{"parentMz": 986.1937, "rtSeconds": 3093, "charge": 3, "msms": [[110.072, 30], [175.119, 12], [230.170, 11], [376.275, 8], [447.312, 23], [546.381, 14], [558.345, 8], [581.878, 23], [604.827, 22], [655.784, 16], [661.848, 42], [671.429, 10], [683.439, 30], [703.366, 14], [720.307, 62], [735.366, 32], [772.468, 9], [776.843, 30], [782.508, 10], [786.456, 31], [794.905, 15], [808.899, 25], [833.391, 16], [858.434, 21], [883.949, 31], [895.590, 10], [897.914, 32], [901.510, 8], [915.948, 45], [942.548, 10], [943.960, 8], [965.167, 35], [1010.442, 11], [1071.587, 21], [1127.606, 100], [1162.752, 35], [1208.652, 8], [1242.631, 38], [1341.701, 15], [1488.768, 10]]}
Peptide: (tmt)-NFGEW(diox)DYHEILEPGILVHVAK(tmt) (confidence 0.80) or none of these (confidence 0.20)
Peak identities: 110.072 = immonium H, 230.170 = cleaved tag, 376.275 = y1+, 447.312 = y2+, 546.381 = y3+, 581.878 = y9++, 655.784 = b8++, 683.439 = y4+, 720.307 = b9++, 776.843 = b10++, 782.508 = y5+, 833.391 = b11++, 895.590 = y6+, 897.914 = b12++, 1010.442 = b6+, 1162.752 = y9+

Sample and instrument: The sample was taken from Oceanidesulfovibrio marinus. Cells lysed by sonication in 8 M urea; reduced, alkylated, trypsin digested; TMT labelled, pooled; high-pH reverse-phase fractionation; nanoLC-MS/MS on Q Exactive Plus, NSI positive mode, data-dependent acquisition. Conditions of this sample: run type: fraction series; strain: CS1; material: cells. Proteins were proteolysed with trypsin. Instrument used: Q Exactive Plus. Fragmentation used: HCD.